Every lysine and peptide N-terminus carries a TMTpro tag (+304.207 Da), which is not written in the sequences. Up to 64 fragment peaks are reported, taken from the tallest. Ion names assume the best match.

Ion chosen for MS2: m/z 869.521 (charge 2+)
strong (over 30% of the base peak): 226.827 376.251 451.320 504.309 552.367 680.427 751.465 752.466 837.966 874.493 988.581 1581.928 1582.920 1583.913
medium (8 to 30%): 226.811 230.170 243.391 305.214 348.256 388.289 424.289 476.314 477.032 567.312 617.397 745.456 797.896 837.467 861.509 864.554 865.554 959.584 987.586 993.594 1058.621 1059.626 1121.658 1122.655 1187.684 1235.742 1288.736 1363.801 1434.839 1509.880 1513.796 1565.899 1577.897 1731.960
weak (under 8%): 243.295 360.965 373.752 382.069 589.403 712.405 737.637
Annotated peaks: cleaved tag at 305.214, a1 at 348.256, b1 at 376.251, y1 at 451.320, a2 at 476.314, b2 at 504.309, y2 at 552.367, a3 at 589.403, b3 at 617.397, y3 at 680.427, b4 at 745.456, y4 at 751.465, y5 at 864.554, b5 at 874.493, a6 at 959.584, b6 at 987.586, y6 at 993.594, b7 at 1058.621, y7 at 1121.658, y7 M+1 at 1122.655
Call: AQLQEIAQTK, 99%
Chemical formula: C64[13C]14H134N16[15N]4O23
Share of listed intensity explained: 40%
Bond coverage: 9 of 9
Neutral mass: 1737.027 Da

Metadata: Digested with trypsin. MS instrument: Orbitrap Fusion Lumos.